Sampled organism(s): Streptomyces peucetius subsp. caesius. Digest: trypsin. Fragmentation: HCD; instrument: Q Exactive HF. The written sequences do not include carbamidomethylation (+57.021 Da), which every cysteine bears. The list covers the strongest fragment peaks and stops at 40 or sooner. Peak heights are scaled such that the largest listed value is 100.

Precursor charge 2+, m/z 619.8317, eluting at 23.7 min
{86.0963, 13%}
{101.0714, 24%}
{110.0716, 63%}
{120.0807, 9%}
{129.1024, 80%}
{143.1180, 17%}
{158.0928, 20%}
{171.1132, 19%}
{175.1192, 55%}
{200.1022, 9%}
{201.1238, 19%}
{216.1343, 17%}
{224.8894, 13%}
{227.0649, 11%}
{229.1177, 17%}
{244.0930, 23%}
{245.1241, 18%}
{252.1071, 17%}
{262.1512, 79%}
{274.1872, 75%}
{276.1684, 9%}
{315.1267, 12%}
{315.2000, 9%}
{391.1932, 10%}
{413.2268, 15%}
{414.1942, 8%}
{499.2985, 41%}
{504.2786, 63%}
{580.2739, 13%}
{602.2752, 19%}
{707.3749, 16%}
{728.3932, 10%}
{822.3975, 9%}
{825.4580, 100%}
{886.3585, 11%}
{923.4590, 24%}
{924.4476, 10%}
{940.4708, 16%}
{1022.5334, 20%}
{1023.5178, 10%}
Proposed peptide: VAQDPTQPNLR - 0.99
Molecular formula: C52H87N17O18
Calculated mass: 1237.6415 Da
Precursor mass error: +5.9 ppm
Matched intensity: 37%
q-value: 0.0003
Protein match: MOSC domain-containing protein (OGH68_19910, A0ABY6IIN7)
Position in protein: 44-54
Precursor neutral mass: 1237.649 Da
Peak labels:
{86.0963, 13%} "Imm-L/I"
{101.0714, 24%} "Imm-Q"
{110.0716, 63%} "?"
{120.0807, 9%} "?"
{129.1024, 80%} "?"
{143.1180, 17%} "a2"
{158.0928, 20%} "y1-NH3"
{171.1132, 19%} "b2"
{175.1192, 55%} "y1"
{200.1022, 9%} "?"
{201.1238, 19%} "?"
{216.1343, 17%} "?"
{224.8894, 13%} "?"
{227.0649, 11%} "?"
{229.1177, 17%} "?"
{244.0930, 23%} "?"
{245.1241, 18%} "?"
{252.1071, 17%} "?"
{262.1512, 79%} "?"
{274.1872, 75%} "?"
{276.1684, 9%} "?"
{315.1267, 12%} "internal AQD"
{315.2000, 9%} "?"
{391.1932, 10%} "?"
{413.2268, 15%} "y7^2+"
{414.1942, 8%} "b4"
{499.2985, 41%} "y4"
{504.2786, 63%} "?"
{580.2739, 13%} "?"
{602.2752, 19%} "?"
{707.3749, 16%} "?"
{728.3932, 10%} "y6"
{822.3975, 9%} "?"
{825.4580, 100%} "y7"
{886.3585, 11%} "?"
{923.4590, 24%} "y8-NH3"
{924.4476, 10%} "?"
{940.4708, 16%} "y8"
{1022.5334, 20%} "?"
{1023.5178, 10%} "?"